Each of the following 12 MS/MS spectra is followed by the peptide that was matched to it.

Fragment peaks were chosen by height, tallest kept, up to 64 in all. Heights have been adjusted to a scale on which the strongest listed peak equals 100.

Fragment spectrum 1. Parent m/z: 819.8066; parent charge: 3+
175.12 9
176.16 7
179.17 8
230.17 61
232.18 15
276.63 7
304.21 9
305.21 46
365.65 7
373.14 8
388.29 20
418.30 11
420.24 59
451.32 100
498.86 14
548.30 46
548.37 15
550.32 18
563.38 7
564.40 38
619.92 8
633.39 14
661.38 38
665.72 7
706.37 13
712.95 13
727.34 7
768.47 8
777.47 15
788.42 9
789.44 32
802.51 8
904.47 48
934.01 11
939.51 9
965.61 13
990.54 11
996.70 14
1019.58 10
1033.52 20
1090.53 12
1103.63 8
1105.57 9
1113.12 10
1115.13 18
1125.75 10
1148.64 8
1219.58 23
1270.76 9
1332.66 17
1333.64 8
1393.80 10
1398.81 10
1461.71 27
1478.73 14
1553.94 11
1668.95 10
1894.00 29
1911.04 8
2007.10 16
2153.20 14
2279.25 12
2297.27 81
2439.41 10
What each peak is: 451.32 = y1+, 420.24 = b1+, 904.47 = b5+, 548.30 = b2+, 305.21 = cleaved tag, 661.38 = b3+, 564.40 = y2+, 789.44 = b4+, 1894.00 = b11+, 1461.71 = b10+, 1219.58 = b8+, 1033.52 = b6+, 1332.66 = b9+, 2007.10 = b12+, 777.47 = y8++, 498.86 = y3++, 633.39 = a3+, 996.70 = y3+, 712.95 = y7++, 1090.53 = b7+, 1553.94 = y8+, 1668.95 = y9+, 1125.75 = y4+, 1019.58 = y12++, 768.47 = y8-H2O++, 619.92 = y5++, 373.14 = internal QDE, 563.38 = y4++
Proposed peptides:
1. (tmtpro)-DQLQDEGELEK(tmtpro)IK(tmtpro) - 99%

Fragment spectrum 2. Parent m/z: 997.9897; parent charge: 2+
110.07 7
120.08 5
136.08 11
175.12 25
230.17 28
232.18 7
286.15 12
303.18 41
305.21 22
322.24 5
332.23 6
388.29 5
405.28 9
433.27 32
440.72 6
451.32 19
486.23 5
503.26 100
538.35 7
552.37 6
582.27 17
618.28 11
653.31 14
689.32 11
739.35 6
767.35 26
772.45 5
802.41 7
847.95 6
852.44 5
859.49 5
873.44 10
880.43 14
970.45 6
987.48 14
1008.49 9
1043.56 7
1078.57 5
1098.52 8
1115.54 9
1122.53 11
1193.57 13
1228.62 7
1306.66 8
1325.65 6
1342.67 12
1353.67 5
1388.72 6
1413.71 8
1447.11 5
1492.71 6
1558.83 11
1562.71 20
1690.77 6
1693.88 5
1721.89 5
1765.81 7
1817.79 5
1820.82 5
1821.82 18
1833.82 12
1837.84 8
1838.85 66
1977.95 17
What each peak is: 503.26 = y4+, 303.18 = y2+, 433.27 = b1+, 767.35 = b4+, 175.12 = y1+, 305.21 = cleaved tag, 1562.71 = y14+, 582.27 = b2+, 987.48 = y9+, 653.31 = b3+, 880.43 = b5+, 1193.57 = b8+, 286.15 = y2-NH3+, 1342.67 = y12+, 618.28 = y5+, 689.32 = y6+, 1122.53 = b7+, 873.44 = y8+, 1115.54 = y10+, 405.28 = a1+, 1008.49 = b6+, 1413.71 = y13+, 1306.66 = b9+, 1098.52 = y10-NH3+, 1228.62 = y11+, 802.41 = y7+, 1492.71 = b11+, 1325.65 = y12-NH3+, 739.35 = a4+, 970.45 = y9-NH3+, 852.44 = a5+, 486.23 = y4-NH3+
Proposed peptides:
1. [+304.2071]-QC[+45.9877]ANLQNAIADAEQR - 90%

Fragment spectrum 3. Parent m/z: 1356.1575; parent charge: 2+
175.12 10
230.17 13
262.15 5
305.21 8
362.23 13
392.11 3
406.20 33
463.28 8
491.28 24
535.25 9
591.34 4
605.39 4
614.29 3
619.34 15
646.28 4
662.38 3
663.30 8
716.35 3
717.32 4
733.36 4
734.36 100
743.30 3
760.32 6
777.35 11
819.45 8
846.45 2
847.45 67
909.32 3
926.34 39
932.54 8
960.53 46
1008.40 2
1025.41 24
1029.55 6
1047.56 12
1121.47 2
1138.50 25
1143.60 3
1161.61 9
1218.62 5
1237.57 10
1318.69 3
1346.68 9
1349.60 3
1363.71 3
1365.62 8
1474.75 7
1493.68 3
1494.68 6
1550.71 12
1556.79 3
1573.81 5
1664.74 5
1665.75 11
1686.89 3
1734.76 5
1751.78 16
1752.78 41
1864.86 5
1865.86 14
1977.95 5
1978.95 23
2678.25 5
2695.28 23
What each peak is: 734.36 = b4+, 847.45 = b5+, 960.53 = b6+, 926.34 = y8+, 406.20 = y4+, 1138.50 = y10+, 491.28 = b2+, 1025.41 = y9+, 1751.78 = y16+, 619.34 = b3+, 362.23 = b1+, 1550.71 = y14+, 1047.56 = b7+, 777.35 = y7+, 175.12 = y1+, 1237.57 = y11+, 1161.61 = b8+, 1346.68 = b10+, 535.25 = y5+, 663.30 = y6+, 305.21 = cleaved tag, 932.54 = a6+, 463.28 = a2+, 819.45 = a5+, 1365.62 = y12+, 1474.75 = b11+, 760.32 = y7-NH3+, 1029.55 = b7-H2O+, 1864.86 = y17+, 1573.81 = b12+, 262.15 = y2+, 1218.62 = b9+, 1664.74 = y15+, 1977.95 = y18+, 1734.76 = y16-NH3+, 591.34 = a3+, 646.28 = y6-NH3+, 1143.60 = b8-H2O+, 909.32 = y8-NH3+, 1686.89 = b13+, 392.11 = internal C[+45.9877]NQ, 1556.79 = b12-NH3+, 1493.68 = y13+, 716.35 = b4-H2O+, 1318.69 = a10+, 1121.47 = y10-NH3+
Proposed peptides:
1. [+304.2071]-GEQDLISNGQQVLVC[+45.9877]NQEGSSR - 90%

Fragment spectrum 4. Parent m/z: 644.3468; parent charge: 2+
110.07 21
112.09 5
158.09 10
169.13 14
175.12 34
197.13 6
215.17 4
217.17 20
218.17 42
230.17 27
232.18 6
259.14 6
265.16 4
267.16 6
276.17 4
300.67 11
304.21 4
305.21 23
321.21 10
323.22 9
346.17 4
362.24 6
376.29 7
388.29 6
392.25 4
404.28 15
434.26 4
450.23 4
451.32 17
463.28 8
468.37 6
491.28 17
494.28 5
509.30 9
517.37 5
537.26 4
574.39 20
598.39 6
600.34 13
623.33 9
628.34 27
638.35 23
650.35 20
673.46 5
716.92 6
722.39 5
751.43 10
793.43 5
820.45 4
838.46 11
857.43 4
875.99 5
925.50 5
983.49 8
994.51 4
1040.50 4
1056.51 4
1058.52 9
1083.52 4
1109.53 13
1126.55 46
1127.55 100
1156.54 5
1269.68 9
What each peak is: 175.12 = y1+, 638.35 = b3+, 305.21 = cleaved tag, 650.35 = y6+, 838.46 = b5+, 158.09 = y1-NH3+, 751.43 = b4+, 509.30 = b2+, 362.24 = b1+, 259.14 = y2-NH3+, 925.50 = b6+, 112.09 = Imm-R-NH3, 820.45 = b5-H2O+, 994.51 = b7-H2O+, 346.17 = y3-NH3+, 276.17 = y2+, 537.26 = y5+, 450.23 = y4+
Proposed peptides:
1. (tmtpro)-GFELSSSTR - 99%

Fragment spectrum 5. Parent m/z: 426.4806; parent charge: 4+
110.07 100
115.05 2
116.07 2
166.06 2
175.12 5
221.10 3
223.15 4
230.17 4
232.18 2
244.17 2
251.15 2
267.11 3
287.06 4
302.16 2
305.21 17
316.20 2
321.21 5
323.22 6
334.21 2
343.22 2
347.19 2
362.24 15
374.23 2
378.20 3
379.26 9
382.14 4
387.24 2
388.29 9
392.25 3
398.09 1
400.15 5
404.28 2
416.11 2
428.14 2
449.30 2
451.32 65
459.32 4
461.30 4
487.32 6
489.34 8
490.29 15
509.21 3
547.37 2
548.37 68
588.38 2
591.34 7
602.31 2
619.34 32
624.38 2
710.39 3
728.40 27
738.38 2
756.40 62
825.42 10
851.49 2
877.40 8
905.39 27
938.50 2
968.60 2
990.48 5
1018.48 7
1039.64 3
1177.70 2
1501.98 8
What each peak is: 110.07 = Imm-H, 548.37 = y2+, 451.32 = y1+, 756.40 = b4+, 619.34 = b3+, 905.39 = b5+, 728.40 = a4+, 305.21 = cleaved tag, 362.24 = b1+, 490.29 = b2+, 877.40 = a5+, 591.34 = a3+, 1018.48 = b6+, 400.15 = internal HC[+45.9877]L, 990.48 = a6+, 287.06 = internal HC[+45.9877], 223.15 = internal LH-CO, 267.11 = internal EH, 602.31 = b3-NH3+, 738.38 = b4-H2O+, 416.11 = internal EHC[+45.9877], 251.15 = internal LH, 343.22 = y3++, 398.09 = internal EHC[+45.9877]-H2O
Proposed peptides:
1. [+304.2071]-GQEHC[+45.9877]LHPK[+304.2071] - 90%

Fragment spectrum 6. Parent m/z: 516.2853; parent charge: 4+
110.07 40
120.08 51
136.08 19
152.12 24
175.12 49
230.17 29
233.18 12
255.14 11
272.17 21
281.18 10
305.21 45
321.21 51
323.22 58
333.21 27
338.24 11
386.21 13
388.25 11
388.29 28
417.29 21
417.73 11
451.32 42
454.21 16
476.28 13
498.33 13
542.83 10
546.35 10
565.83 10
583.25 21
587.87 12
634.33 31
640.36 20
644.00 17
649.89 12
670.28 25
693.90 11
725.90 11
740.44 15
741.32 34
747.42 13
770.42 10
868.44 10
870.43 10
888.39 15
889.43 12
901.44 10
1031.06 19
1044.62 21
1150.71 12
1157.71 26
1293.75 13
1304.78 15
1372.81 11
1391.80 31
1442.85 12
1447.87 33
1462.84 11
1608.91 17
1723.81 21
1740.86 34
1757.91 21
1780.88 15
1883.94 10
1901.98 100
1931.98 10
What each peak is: 120.08 = Imm-F, 175.12 = y1+, 305.21 = cleaved tag, 741.32 = b4+, 1157.71 = y7-NH3+, 670.28 = b3+, 1044.62 = y6-NH3+, 583.25 = b2+, 272.17 = y2+, 1608.91 = y11+, 454.21 = b1+, 740.44 = y10++, 888.39 = b5+, 1304.78 = y8-NH3+, 386.21 = y3+, 587.87 = y7++, 255.14 = y2-NH3+, 1462.84 = y10-NH3+
Proposed peptides:
1. [+304.2071]-C[+45.9877]ESAFLSK[+304.2071]RNPR - 90%

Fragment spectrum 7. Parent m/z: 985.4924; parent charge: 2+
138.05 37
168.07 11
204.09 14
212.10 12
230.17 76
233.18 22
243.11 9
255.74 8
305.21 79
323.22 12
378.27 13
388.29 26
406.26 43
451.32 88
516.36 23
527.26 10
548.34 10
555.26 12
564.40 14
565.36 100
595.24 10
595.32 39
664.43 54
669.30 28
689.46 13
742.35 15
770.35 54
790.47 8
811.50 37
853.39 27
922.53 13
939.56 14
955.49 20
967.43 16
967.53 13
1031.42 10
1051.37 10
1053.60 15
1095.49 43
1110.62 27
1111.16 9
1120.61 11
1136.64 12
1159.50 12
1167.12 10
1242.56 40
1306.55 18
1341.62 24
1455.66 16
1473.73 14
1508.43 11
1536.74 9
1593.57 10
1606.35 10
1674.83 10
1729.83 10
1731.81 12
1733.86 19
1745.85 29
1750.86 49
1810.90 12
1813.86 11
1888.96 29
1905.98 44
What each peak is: 565.36 = y2+, 451.32 = y1+, 305.21 = cleaved tag, 770.35 = b4+, 664.43 = y3+, 406.26 = b1+, 1095.49 = b7-CH4SO+, 1242.56 = b8-CH4SO+, 811.50 = y4+, 669.30 = b3+, 853.39 = b5-CH4SO+, 1341.62 = b9-CH4SO+, 1306.55 = b8+, 967.43 = b6-CH4SO+, 1455.66 = b10-CH4SO+, 1053.60 = y6+, 939.56 = y5+, 922.53 = y5-NH3+, 378.27 = a1+, 1159.50 = b7+, 1136.64 = y7-CH4SO+, 555.26 = b2+, 1031.42 = b6+, 527.26 = a2+, 548.34 = y2-NH3+
Proposed peptides:
1. [+304.2071]-TC[+45.9877]NTM[+15.9949]NQFVNK[+304.2071] - 90%

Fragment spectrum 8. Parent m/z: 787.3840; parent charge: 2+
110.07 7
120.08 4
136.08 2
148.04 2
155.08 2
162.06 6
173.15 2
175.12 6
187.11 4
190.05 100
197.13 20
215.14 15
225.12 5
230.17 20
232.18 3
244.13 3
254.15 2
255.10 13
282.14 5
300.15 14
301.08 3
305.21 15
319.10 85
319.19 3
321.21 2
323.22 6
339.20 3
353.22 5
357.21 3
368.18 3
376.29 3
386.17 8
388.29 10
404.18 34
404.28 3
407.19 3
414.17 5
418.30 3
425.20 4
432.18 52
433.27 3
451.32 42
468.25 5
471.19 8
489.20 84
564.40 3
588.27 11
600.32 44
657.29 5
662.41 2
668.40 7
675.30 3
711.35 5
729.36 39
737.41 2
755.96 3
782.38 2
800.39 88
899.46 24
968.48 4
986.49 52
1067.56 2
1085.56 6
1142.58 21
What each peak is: 190.05 = b1+, 800.39 = y4+, 319.10 = b2+, 489.20 = b4+, 986.49 = y6+, 432.18 = b3+, 600.32 = y2+, 451.32 = y1+, 729.36 = y3+, 404.18 = a3+, 899.46 = y5+, 1142.58 = y8+, 305.21 = cleaved tag, 300.15 = internal EIG, 255.10 = b2-CH4SO+, 588.27 = b5+, 471.19 = b4-H2O+, 1085.56 = y7+, 162.06 = a1+, 657.29 = b6-H2O+, 282.14 = internal EIG-H2O, 414.17 = b3-H2O+, 711.35 = y3-H2O+, 425.20 = b4-CH4SO+, 187.11 = internal VS, 968.48 = y6-H2O+, 244.13 = internal GVS, 301.08 = b2-H2O+, 675.30 = b6+, 368.18 = b3-CH4SO+, 357.21 = internal IGVS, 782.38 = y4-H2O+, 1067.56 = y7-H2O+
Proposed peptides:
1. [+42.0106]-M[+15.9949]EIGVSVAEC[+45.9877]K[+304.2071] - 90%

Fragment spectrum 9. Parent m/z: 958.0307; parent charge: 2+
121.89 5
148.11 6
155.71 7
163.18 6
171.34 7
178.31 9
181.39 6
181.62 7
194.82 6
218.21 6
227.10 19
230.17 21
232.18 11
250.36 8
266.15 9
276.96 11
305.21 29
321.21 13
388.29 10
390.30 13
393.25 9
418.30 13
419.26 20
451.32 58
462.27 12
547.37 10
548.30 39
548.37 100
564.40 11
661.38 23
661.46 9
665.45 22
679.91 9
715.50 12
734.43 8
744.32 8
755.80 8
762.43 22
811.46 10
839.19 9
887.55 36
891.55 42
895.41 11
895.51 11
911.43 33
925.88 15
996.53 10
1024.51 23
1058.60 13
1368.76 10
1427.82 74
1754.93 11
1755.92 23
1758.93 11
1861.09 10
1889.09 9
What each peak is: 451.32 = y1+, 891.55 = y5+, 548.30 = b2+, 911.43 = b5+, 305.21 = cleaved tag, 661.38 = b3+, 1024.51 = b6+, 762.43 = b4+, 665.45 = y3+, 419.26 = b1+, 564.40 = y2+, 734.43 = a4+
Proposed peptides:
1. [+304.2071]-NEITC[+45.9877]LPETIK[+304.2071] - 90%

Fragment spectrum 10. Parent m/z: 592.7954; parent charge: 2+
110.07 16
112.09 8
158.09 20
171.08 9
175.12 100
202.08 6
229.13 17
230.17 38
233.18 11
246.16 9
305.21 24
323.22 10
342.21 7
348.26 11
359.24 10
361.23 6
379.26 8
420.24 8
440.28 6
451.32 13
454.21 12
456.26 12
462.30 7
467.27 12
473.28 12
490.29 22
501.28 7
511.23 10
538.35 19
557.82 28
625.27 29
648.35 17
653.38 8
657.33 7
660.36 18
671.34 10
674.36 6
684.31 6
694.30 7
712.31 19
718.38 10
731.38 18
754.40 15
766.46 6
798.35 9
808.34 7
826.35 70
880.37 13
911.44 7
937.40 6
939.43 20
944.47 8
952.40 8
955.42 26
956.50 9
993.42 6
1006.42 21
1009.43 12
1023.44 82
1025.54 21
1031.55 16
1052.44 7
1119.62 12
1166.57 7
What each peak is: 175.12 = y1+, 826.35 = b5+, 625.27 = b3+, 305.21 = cleaved tag, 158.09 = y1-NH3+, 939.43 = b6+, 712.31 = b4+, 731.38 = y7+, 229.13 = y2-NH3+, 473.28 = y4+, 456.26 = y4-NH3+, 454.21 = b1+, 359.24 = y3+, 511.23 = b2+, 246.16 = y2+, 798.35 = a5+, 112.09 = Imm-R-NH3, 342.21 = y3-NH3+, 657.33 = y6-NH3+, 694.30 = b4-H2O+, 911.44 = a6+, 808.34 = b5-H2O+, 674.36 = y6+, 684.31 = a4+
Proposed peptides:
1. [+304.2071]-C[+45.9877]GNSNLAR - 90%

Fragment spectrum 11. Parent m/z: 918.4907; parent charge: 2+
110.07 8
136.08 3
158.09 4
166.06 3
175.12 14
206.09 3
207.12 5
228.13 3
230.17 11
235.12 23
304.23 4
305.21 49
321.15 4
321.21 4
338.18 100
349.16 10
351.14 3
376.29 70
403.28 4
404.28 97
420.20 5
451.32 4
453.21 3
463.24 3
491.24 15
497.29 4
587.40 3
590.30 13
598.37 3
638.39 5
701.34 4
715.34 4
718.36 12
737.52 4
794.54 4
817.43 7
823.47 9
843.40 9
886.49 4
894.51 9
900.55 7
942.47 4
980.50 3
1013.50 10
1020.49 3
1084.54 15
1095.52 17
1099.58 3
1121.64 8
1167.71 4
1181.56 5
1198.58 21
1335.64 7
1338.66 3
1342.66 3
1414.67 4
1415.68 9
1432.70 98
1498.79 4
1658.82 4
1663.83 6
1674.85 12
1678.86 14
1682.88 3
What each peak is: 338.18 = y2+, 1432.70 = y12+, 404.28 = b1+, 376.29 = a1+, 305.21 = cleaved tag, 235.12 = internal PH, 1198.58 = y10+, 491.24 = internal PHNAA, 1084.54 = y9+, 175.12 = y1+, 590.30 = internal PHNAAV, 1013.50 = y8+, 349.16 = internal PHN, 894.51 = b6+, 823.47 = b5+, 1415.68 = y12-NH3+, 843.40 = y6+, 110.07 = Imm-H, 1121.64 = b8+, 1335.64 = y11+, 1181.56 = y10-NH3+, 638.39 = b3+, 207.12 = internal PH-CO, 420.20 = internal PHNA, 1498.79 = b11+, 942.47 = y7+, 1414.67 = y12-H2O+, 715.34 = y5+, 497.29 = b7++, 321.15 = y2-NH3+, 158.09 = y1-NH3+, 136.08 = Imm-Y, 453.21 = y3+, 228.13 = internal VQ
Proposed peptides:
1. (tmtpro)-VPHNAAVQVYDYR - 99%

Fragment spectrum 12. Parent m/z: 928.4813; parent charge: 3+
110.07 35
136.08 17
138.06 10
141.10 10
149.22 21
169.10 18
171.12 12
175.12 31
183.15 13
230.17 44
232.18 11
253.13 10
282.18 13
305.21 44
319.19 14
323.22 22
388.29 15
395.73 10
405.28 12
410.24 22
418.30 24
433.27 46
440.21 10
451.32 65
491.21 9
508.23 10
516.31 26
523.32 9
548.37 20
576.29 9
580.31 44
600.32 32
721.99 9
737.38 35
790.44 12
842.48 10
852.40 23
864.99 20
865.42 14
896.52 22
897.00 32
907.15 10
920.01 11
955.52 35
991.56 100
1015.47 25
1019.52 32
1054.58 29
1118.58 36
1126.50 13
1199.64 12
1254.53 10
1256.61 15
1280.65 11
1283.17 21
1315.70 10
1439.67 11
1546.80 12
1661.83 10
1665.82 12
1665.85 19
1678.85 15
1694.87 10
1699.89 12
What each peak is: 451.32 = y1+, 433.27 = b1+, 305.21 = cleaved tag, 580.31 = b2+, 1118.58 = b8+, 737.38 = y3+, 955.52 = b7-CH4SO+, 110.07 = Imm-H, 600.32 = y2+, 1019.52 = b7+, 1054.58 = b8-CH4SO+, 516.31 = b2-CH4SO+, 1015.47 = y5+, 852.40 = y4+, 410.24 = internal PALQ, 1665.85 = y11+, 136.08 = Imm-Y, 1256.61 = y7+, 1126.50 = y6-NH3+, 282.18 = internal PAL, 405.28 = a1+, 790.44 = b4+, 440.21 = internal PIGGD, 508.23 = y5++, 907.15 = precursor-CH4SO+++, 523.32 = internal PALQL
Proposed peptides:
1. [+304.2071]-QM[+15.9949]PIGGDVPALQLQYDHC[+45.9877]K[+304.2071] - 90%

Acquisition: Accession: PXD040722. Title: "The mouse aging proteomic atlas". Sampled organism(s): Mus musculus. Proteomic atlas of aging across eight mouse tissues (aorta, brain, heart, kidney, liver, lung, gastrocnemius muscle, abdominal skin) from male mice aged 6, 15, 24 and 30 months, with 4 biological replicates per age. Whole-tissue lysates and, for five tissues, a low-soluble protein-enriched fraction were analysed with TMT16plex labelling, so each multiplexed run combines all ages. Peptides were produced with trypsin as the protease. These spectra were measured on Orbitrap Fusion Lumos.